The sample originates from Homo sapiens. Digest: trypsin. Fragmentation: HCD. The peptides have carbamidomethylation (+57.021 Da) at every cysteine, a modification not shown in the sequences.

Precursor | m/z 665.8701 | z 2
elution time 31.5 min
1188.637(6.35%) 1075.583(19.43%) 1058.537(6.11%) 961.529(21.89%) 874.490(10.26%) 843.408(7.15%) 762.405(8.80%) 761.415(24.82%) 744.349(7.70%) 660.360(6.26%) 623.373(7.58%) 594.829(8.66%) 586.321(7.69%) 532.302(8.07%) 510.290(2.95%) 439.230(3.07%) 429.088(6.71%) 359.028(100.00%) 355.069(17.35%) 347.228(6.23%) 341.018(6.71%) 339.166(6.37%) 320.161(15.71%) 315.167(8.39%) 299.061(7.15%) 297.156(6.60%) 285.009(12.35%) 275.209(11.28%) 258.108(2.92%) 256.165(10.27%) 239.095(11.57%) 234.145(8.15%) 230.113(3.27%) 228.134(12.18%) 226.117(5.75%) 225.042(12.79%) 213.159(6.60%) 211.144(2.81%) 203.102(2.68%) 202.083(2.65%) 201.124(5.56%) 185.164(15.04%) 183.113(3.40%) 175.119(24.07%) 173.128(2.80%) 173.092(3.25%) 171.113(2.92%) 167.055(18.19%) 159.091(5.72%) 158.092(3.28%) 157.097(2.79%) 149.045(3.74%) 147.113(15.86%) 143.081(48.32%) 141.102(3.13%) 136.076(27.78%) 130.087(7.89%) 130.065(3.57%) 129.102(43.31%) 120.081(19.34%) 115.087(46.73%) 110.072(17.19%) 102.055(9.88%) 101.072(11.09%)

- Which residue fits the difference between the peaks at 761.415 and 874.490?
  A residue mass of 113.084, that of leucine or isoleucine (L/I), matches the observed gap of 113.075.

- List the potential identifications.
  #1 [Carbamyl]-VLNSLTQQEKK - firm

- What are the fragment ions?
  147.113  y1
275.209  y2
532.302  y4
660.360  y5
761.415  y6
874.490  y7
961.529  y8
1075.583  y9
1188.637  y10
594.829  y10 2+
143.081  b1
256.165  b2
129.102  y1-H2O
130.087  y1-NH3
1058.537  y9-NH3
586.321  y10-NH3 2+
439.230  b4-H2O
115.087  a1
297.156  int. LNS-H2O
315.167  int. LNS
101.072  Imm-Q
102.055  Imm-E

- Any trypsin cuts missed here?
  Missed after K10; count 1.

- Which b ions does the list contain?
  b1 and b2.